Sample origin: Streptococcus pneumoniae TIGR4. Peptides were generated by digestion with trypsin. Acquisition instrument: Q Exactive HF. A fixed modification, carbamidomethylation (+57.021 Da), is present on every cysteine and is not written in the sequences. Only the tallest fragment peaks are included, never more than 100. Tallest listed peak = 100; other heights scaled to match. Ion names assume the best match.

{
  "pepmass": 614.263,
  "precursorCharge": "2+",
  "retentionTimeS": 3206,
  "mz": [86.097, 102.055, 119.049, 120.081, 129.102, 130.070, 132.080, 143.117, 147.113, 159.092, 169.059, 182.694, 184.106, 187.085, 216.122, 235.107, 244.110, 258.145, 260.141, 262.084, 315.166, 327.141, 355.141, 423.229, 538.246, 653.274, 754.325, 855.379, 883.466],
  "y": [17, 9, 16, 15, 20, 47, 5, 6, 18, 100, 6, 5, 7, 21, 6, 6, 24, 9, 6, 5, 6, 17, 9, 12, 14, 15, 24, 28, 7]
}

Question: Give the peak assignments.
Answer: 147.113 y1 +K | 423.229 y3 +FE | 538.246 y4 +D | 653.274 y5 +D | 327.141 y5^2 | 754.325 y6 +T | 855.379 y7 +T | 129.102 y1-H2O | 258.145 y2-H2O | 169.059 b2-H2O | 355.141 b3-H2O | 102.055 a1 | 244.110 internal GW | 120.081 imm F | 159.092 imm W

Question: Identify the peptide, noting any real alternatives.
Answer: EGWTTDDFEK
Confidence in the match: 99%

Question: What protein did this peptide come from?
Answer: Sugar ABC transporter, sugar-binding protein (SP_1683, A0A0H2URD1), residues 183 to 192.

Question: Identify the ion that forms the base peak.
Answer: m/z 159.092 corresponds to imm W, i.e. the immonium ion of tryptophan.

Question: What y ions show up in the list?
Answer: y1, y3, y4, y5, y6 and y7.

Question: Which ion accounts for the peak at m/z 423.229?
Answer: The ion observed at m/z 423.229 is y3. It represents the last 3 residues (FEK), charge 1+.